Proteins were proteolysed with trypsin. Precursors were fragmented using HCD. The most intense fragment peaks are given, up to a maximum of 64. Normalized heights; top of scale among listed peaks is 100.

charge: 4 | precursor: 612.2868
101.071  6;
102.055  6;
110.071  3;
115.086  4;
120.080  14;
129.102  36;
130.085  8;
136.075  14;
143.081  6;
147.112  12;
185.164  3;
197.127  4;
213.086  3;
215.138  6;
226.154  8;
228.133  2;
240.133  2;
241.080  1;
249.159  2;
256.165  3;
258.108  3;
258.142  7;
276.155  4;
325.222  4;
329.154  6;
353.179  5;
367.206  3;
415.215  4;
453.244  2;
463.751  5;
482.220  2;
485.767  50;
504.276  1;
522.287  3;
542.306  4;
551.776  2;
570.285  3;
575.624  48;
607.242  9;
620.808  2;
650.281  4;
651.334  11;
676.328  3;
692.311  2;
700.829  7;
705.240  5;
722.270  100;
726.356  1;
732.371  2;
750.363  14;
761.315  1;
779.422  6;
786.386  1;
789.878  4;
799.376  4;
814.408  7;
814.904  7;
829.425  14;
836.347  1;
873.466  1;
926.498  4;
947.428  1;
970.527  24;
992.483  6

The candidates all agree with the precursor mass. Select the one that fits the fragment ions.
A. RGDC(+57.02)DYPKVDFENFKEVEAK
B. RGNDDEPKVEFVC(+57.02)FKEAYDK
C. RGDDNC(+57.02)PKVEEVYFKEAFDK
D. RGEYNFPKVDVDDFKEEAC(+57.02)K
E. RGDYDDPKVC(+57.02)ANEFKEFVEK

E - RGDYDDPKVC(+57.02)ANEFKEFVEK.

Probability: 99%
Interpreted peaks: 102.06 = imm(E) | 120.08 = imm(F) | 129.10 = y1-H2O | 130.09 = y1-NH3 | 136.08 = imm(Y) | 147.11 = y1 | 213.09 = DP internal | 226.15 = PK internal | 258.14 = y2-H2O | 276.16 = y2 | 325.22 = PKV internal | 329.15 = b3 | 463.75 = y7++ | 504.28 = y4-H2O | 522.29 = y4 | 575.62 = y14+++ | 607.24 = b5 | 620.81 = y10++ | 651.33 = y5 | 692.31 = y11-NH3++ | 700.83 = y11++ | 705.24 = b6-NH3 | 722.27 = b6 | 750.36 = y12++ | 779.42 = y6 | 814.41 = y13++ | 814.90 = y13++ isotope | 926.50 = y7 | 947.43 = b8